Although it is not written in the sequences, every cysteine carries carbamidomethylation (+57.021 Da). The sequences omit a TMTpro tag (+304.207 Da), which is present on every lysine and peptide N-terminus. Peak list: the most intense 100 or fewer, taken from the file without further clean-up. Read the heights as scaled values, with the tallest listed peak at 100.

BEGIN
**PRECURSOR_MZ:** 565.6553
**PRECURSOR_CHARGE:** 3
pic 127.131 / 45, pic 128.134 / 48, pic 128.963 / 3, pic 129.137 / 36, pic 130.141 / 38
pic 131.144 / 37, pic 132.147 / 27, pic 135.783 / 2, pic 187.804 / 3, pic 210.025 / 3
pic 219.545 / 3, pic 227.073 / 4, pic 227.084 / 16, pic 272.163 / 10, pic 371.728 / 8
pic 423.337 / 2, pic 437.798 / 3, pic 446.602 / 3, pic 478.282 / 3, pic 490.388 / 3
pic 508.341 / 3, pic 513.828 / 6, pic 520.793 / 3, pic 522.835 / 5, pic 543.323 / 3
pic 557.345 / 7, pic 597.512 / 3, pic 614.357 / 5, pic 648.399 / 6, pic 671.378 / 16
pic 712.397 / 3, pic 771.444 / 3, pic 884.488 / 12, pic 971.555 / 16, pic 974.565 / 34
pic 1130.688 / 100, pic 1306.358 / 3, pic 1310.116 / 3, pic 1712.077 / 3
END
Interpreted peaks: 508.341 = y2 +GK, 712.397 = y4 +GM[Oxidation], 543.323 = b2 +TH, 272.163 = b2++, 614.357 = b3 +A, 671.378 = b4 +G, 884.488 = b6 +VN, 520.793 = b8++ +VG, 648.399 = y4-CH4SO, 127.131 = tag reporter, 128.134 = tag reporter, 129.137 = tag reporter, 130.141 = tag reporter, 131.144 = tag reporter, 132.147 = tag reporter
Candidate: THAGVNVGM[Oxidation]GK
Match probability: 99%
Modifications: oxidation on M9; Molecular formula: C60[13C]14H125N17[15N]4O21S; Calculated mass: 1693.9431 Da; Error: +0.6 ppm; Bonds covered: 7 of 10; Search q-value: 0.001; Residues the ladder does not order: T1-H2, V5-N6, G10-K11

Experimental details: Digestion protease: trypsin. The measurements were made on Orbitrap Exploris 480. Note that fragments of known charge are reported as if singly charged.